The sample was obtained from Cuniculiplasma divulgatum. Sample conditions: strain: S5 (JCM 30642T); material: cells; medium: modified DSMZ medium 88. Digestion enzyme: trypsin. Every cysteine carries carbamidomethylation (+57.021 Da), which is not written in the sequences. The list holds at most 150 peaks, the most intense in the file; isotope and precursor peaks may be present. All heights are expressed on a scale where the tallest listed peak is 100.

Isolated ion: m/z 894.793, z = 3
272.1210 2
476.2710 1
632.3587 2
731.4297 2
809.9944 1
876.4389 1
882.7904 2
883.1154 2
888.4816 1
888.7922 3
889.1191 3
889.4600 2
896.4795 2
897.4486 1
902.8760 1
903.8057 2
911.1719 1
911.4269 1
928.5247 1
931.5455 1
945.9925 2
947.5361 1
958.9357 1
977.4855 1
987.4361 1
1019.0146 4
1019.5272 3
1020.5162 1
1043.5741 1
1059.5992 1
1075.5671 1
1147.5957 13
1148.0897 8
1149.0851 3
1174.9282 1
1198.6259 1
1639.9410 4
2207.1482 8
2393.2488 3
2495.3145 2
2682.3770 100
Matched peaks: 272.1210 -> b3-H2O, 476.2710 -> y4, 632.3587 -> y6, 731.4297 -> y7, 888.7922 -> prec-H2O³⁺, 889.1191 -> prec-H2O³⁺ M+1, 889.4600 -> prec-H2O³⁺ M+2, 911.4269 -> b17-NH3²⁺, 931.5455 -> y9, 1019.0146 -> y18²⁺, 1059.5992 -> y10, 1075.5671 -> y19²⁺, 1147.5957 -> b22²⁺, 1148.0897 -> b22²⁺ M+1, 2207.1482 -> b21, 2393.2488 -> y22, 2682.3770 -> prec
Candidate peptides: {"STTVSGLFDDTEKEIQSLVGVSLEK": 0.90}
Calculated mass: 2681.3647 Da; Share of listed intensity explained: 80%; Backbone bonds with an ion: 9 of 24; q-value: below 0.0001; From protein: Uncharacterized protein (CPM_1305, A0A1N5VC02); Observed mass: 2681.357 Da; Order not fixed by the main ion series: S1-T3, V4-G6, F8-I15, S17-L18, G20-V21, L23-K25